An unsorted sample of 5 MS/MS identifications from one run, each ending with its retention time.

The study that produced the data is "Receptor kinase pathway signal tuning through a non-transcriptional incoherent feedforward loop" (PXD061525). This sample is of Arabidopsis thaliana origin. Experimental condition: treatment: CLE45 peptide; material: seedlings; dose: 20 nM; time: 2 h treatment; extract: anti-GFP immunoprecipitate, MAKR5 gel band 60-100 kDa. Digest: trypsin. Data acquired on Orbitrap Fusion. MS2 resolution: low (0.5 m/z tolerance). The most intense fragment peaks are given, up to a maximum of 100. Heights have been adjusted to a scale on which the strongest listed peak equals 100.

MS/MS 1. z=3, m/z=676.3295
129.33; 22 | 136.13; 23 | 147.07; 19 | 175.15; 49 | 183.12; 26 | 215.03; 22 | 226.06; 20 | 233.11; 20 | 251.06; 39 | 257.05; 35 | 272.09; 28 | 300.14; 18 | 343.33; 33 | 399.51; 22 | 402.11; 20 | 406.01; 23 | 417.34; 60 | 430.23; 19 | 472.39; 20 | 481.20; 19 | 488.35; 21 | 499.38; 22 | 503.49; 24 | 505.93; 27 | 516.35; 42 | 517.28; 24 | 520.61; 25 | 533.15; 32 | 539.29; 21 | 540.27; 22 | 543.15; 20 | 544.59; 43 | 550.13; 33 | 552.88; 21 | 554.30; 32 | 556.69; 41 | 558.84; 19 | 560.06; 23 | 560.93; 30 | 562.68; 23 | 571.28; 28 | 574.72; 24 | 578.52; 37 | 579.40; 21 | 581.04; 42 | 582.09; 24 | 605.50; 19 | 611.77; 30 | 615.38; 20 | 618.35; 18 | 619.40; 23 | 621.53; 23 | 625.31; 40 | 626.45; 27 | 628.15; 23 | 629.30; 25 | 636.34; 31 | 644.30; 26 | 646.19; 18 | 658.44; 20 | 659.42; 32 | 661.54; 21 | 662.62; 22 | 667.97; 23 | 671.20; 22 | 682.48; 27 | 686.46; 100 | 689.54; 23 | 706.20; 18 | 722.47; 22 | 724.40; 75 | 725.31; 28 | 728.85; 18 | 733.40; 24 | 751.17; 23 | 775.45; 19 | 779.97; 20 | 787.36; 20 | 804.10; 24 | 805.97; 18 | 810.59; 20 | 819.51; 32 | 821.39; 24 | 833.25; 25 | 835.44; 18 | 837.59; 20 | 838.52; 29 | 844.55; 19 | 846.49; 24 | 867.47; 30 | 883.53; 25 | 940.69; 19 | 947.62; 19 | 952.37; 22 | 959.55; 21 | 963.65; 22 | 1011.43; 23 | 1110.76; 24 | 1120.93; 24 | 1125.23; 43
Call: HGPFDAVIDGANM(ox)GLVNQR
Estimated confidence: very high, 99%
Alternatives: n/a
Annotation: y1 = 175.15, y3 = 417.34, y4 = 516.35, b5 = 554.30, b6 = 625.31, y5 = 629.30, y6 = 686.46, b7 = 724.40, b7 isotope = 725.31, b16++ = 805.97, b8-H2O = 819.51, y8 = 947.62
tR = 37.9 min

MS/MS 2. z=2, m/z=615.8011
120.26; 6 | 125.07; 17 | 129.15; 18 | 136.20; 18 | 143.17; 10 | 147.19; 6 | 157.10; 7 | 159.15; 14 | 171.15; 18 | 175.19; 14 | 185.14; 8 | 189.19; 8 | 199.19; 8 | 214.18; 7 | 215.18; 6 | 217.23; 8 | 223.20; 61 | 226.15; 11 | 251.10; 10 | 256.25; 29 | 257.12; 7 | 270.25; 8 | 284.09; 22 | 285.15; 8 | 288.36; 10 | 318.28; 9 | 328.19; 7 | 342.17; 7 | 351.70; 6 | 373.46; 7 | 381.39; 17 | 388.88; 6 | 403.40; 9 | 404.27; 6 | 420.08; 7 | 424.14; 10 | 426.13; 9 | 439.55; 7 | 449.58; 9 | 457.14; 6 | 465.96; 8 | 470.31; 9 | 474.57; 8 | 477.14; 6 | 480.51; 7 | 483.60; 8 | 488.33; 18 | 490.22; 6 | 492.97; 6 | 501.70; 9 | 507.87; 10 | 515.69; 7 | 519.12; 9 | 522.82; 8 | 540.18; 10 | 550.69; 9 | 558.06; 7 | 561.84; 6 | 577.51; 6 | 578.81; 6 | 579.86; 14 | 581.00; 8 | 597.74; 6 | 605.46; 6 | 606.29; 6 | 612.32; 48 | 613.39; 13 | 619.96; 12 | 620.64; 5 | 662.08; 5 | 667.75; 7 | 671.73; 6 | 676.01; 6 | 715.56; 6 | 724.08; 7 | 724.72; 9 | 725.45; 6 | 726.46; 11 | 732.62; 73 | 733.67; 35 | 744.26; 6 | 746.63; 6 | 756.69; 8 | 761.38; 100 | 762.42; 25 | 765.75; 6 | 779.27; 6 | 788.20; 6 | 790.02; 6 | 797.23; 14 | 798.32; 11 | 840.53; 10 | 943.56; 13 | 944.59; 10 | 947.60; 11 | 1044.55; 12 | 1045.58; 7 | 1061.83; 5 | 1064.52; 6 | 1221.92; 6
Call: VSPWPC(cam)SELR
Estimated confidence: high, 95%
Alternatives: n/a
Annotation: y1-H2O = 157.10, y1 = 175.19, a3 = 256.25, y2-H2O = 270.25, b3 = 284.09, y2 = 288.36, y6++ = 381.39, b4 = 470.31, y7++ = 474.57, y8++ = 522.82, y6 = 761.38, y6 isotope = 762.42, b8 = 943.56, b8 isotope = 944.59, y7 = 947.60, y8 = 1044.55, y8 isotope = 1045.58
tR = 34.1 min

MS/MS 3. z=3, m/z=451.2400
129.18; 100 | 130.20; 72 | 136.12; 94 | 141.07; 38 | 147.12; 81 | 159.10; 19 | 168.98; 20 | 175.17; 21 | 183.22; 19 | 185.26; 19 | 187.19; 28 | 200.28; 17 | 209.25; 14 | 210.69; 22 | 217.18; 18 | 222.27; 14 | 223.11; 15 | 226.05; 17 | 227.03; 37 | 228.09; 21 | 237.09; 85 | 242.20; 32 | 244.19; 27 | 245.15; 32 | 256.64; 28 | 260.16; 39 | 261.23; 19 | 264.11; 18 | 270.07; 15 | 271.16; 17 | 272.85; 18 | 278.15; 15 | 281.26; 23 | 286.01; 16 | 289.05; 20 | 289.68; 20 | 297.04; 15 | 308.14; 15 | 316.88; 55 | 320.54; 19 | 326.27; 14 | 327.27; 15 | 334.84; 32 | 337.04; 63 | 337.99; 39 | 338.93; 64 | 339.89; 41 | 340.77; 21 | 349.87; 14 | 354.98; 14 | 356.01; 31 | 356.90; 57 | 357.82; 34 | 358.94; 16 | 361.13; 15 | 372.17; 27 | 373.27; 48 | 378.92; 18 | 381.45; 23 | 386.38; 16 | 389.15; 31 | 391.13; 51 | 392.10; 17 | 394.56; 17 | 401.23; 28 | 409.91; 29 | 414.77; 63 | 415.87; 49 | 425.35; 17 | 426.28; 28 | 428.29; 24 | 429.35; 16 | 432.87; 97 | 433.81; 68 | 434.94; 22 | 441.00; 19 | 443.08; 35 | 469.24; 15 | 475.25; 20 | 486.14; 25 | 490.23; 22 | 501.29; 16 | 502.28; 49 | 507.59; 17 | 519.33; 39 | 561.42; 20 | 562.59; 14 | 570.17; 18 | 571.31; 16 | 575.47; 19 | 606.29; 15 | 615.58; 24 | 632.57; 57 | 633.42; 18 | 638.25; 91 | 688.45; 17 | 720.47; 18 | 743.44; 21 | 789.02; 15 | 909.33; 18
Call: ADKQYNLQMLK
Estimated confidence: very high, 99%
Alternatives: n/a
Annotation: y1-H2O = 129.18, immonium Y = 136.12, y1 = 147.12, a2 = 159.10, b2 = 187.19, b4++ = 222.27, y2-H2O = 242.20, y2 = 260.16, y5++ = 316.88, y3 = 391.13, y3 isotope = 392.10, b4 = 443.08, y4-H2O = 501.29, y4 = 519.33, b5 = 606.29, y7 = 909.33
tR = 29.4 min

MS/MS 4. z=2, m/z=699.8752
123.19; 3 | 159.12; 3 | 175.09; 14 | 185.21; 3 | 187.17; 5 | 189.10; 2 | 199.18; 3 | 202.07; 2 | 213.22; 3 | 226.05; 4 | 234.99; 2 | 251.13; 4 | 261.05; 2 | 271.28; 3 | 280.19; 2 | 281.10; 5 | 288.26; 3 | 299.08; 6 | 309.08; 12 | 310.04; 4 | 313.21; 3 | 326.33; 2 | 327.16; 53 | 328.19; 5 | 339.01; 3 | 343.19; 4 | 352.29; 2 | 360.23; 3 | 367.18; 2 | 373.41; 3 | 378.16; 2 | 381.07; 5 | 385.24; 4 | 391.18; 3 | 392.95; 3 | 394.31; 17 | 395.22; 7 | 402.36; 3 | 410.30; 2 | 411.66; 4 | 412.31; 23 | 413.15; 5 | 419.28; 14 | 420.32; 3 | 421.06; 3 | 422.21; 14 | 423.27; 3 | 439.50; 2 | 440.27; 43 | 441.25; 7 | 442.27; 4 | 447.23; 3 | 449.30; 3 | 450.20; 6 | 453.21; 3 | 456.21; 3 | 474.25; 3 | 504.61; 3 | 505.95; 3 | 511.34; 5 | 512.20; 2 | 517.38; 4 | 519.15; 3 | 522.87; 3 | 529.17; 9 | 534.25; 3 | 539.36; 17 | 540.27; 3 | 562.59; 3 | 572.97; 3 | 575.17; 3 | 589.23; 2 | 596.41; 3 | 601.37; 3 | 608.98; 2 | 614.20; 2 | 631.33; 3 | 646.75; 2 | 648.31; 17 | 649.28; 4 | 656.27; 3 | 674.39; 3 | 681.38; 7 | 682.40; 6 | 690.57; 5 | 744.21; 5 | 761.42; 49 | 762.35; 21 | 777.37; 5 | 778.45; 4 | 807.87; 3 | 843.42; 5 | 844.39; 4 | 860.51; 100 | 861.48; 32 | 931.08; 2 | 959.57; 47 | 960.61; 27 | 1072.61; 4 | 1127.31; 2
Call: (pyro)-QNTLVVLNDMLR
Estimated confidence: very high, 99%
Alternatives: n/a
Annotation: y1 = 175.09, b2 = 226.05, y2 = 288.26, a3 = 299.08, b3-H2O = 309.08, b3 = 327.16, a4 = 412.31, y3 = 419.28, y3 isotope = 420.32, b4-H2O = 422.21, b4 = 440.27, b4 isotope = 441.25, a5 = 511.34, y4 = 534.25, b5 = 539.36, b5 isotope = 540.27, y5-NH3 = 631.33, y5 = 648.31, y5 isotope = 649.28, y6 = 761.42, y6 isotope = 762.35, y7 = 860.51, y7 isotope = 861.48, y8 = 959.57, y8 isotope = 960.61, y9 = 1072.61
tR = 49.8 min

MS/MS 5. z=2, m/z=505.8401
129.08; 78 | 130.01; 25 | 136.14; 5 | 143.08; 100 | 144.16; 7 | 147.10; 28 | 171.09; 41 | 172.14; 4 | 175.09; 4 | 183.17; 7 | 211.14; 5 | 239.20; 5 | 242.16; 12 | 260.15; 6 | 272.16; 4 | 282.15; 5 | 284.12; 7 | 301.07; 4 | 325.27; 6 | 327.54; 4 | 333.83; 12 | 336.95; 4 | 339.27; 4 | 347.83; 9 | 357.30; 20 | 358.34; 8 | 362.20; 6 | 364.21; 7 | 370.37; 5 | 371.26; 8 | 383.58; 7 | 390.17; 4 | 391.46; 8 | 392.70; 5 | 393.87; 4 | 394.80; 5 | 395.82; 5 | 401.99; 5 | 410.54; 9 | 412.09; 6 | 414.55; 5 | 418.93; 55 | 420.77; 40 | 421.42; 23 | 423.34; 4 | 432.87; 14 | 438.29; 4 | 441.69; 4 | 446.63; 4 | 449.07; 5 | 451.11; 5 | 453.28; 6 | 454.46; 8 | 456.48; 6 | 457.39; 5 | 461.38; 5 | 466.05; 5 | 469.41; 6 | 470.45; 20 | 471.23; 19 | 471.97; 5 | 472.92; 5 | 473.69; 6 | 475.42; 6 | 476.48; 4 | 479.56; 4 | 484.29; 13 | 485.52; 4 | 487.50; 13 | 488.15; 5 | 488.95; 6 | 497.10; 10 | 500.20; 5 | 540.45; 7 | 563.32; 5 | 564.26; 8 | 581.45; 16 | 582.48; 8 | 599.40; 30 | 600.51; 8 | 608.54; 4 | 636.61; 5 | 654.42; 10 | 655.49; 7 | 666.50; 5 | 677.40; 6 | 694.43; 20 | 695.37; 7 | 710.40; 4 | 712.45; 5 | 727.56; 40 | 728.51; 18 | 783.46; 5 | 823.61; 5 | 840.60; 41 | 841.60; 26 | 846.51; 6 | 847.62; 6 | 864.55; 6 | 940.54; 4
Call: AVLKKNPLK
Estimated confidence: very high, 99%
Alternatives: n/a
Annotation: y1-H2O = 129.08, a2 = 143.08, y1 = 147.10, b2 = 171.09, y2-H2O = 242.16, y2 = 260.15, b3 = 284.12, y3-H2O = 339.27, y3 = 357.30, y7++ = 420.77, b8++ = 432.87, y8++ = 470.45, parent-H2O++ = 497.10, b5 = 540.45, y5 = 599.40, y5 isotope = 600.51, b6 = 654.42, y6 = 727.56, y6 isotope = 728.51, y7 = 840.60, y7 isotope = 841.60, b8-H2O = 846.51, b8 = 864.55
tR = 24.4 min